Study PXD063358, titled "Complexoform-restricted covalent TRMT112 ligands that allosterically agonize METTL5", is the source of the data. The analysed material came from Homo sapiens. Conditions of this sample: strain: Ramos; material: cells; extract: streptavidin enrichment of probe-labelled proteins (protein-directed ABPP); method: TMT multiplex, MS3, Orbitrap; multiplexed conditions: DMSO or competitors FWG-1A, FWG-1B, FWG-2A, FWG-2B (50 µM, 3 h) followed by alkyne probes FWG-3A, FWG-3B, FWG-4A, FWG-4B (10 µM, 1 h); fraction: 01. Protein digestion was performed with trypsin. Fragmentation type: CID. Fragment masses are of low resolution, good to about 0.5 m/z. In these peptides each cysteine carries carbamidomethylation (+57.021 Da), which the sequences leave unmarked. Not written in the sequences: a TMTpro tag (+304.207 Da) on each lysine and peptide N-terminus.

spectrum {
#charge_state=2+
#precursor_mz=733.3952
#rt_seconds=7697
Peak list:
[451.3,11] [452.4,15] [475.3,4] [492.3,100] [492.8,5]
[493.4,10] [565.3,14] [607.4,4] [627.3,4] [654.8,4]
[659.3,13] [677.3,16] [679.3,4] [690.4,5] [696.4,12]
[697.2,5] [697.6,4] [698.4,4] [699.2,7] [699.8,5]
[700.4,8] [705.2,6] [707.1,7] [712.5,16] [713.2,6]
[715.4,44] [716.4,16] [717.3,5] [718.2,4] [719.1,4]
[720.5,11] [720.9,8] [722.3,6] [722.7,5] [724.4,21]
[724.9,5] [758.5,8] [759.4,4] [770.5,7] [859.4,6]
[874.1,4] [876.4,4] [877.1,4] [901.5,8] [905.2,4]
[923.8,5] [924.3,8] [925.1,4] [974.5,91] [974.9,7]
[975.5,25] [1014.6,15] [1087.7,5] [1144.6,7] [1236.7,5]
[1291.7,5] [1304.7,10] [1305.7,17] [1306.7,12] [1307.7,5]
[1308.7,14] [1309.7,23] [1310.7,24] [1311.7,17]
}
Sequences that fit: {"FLMYDLGFR": "99%"}
Molecular formula: C64[13C]7H105N13[15N]2O16S
Intensity explained: 42%
Bond coverage: 8 of 8
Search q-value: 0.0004
Peaks accounted for:
451.3	y7²⁺
452.4	b1
475.3	y4-NH3
492.3	y4
565.3	b2
607.4	y5
696.4	b3
724.4	parent-H2O²⁺
770.5	y6
859.4	b4
901.5	y7
974.5	b5
1014.6	y8
1087.7	b6
1144.6	b7
1291.7	b8